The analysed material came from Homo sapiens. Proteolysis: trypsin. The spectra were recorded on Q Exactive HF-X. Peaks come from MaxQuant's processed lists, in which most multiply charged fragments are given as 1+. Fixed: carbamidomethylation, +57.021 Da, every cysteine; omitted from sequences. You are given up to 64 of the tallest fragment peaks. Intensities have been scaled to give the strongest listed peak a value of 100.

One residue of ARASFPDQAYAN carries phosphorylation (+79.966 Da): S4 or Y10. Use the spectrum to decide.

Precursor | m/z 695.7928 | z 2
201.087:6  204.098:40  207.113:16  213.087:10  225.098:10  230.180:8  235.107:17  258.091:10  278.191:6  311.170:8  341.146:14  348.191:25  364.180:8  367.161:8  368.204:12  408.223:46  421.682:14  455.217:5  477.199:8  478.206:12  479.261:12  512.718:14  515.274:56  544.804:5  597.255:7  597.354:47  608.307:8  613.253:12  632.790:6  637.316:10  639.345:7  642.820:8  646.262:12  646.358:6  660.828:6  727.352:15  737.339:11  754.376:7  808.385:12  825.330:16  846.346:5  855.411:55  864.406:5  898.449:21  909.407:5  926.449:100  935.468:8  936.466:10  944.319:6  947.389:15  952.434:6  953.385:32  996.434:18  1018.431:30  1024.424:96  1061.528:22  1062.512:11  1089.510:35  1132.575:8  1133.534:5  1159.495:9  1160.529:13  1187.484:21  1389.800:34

Result: site S4, ARAS[+79.9663]FPDQAYAN. The assignment to S4 agrees with b7 at 825.330, b8 at 953.385 and b9 at 1024.424, while the assignment to Y10 does not.

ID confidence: 0.99
Fragment annotation:
* 204.098 = y2
* 367.161 = y3
* 613.253 = b5
* 825.330 = b7
* 953.385 = b8
* 477.199 = b8^2
* 1024.424 = b9
* 512.718 = b9^2
* 1187.484 = b10
* 368.204 = b4-H3PO4
* 515.274 = b5-H3PO4
* 727.352 = b7-H3PO4
* 364.180 = b7-H3PO4^2
* 855.411 = b8-H3PO4
* 926.449 = b9-H3PO4
* 1089.510 = b10-H3PO4
* 996.434 = a9
* 1159.495 = a10
* 207.113 = AY-CO internal
* 213.087 = PD internal
* 235.107 = AY internal
* 341.146 = PDQ internal